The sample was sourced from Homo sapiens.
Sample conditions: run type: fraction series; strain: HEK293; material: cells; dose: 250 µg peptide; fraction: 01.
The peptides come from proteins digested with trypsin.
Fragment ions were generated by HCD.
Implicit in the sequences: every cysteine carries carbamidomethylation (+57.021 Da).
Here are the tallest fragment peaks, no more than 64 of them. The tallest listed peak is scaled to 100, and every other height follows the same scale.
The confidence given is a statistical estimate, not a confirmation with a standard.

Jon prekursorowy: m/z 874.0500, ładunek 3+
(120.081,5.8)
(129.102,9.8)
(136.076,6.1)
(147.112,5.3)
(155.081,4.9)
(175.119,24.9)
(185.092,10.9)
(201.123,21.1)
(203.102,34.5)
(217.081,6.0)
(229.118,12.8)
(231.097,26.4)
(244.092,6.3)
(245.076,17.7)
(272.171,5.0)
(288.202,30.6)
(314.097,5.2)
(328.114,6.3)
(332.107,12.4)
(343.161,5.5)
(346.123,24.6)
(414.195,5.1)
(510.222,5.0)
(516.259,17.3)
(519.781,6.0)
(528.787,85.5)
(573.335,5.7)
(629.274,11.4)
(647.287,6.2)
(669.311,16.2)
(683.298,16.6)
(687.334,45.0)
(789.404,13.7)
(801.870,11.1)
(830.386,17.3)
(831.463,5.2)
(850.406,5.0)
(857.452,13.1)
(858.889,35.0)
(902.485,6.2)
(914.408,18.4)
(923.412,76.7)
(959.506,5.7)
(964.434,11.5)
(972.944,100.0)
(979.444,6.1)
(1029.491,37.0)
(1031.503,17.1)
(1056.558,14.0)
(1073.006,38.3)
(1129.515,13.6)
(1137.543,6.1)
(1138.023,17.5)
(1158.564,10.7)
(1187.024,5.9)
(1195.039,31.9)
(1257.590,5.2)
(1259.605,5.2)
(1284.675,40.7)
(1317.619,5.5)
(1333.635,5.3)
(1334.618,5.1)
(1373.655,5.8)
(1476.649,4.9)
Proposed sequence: TEDESLVENNDNIDEEAREELR selected as M+1
Match probability: 90%
Runners-up: none in contention
Theoretical neutral mass: 2618.1580 Da
Matched intensity: 64%
Backbone bonds with an ion: 13 of 21
Organism: Homo sapiens
Precursor neutral mass: 2619.128 Da (M+1 peak)
Order not fixed by the main ion series: T1-E2, N10-D11, I13-D14, E15-E20
Fragment matches: 175.119: y1, 201.123: internal SL, 203.102: a2, 217.081: internal ES, 229.118: internal VE, 231.097: b2, 244.092: internal EN, 245.076: internal ED, 288.202: y2, 314.097: internal DES-H2O, 328.114: b3-H2O, 332.107: internal DES, 343.161: internal VEN, 346.123: b3, 516.259: y8 2+, 687.334: y11 2+, 801.870: y13 2+, 858.889: y14 2+, 914.408: y15-H2O 2+, 923.412: y15 2+, 964.434: y16-NH3 2+, 972.944: y16 2+, 1029.491: y17 2+, 1031.503: y8, 1073.006: y18 2+, 1129.515: y9-NH3, 1195.039: y20 2+, 1259.605: y10, 1373.655: y11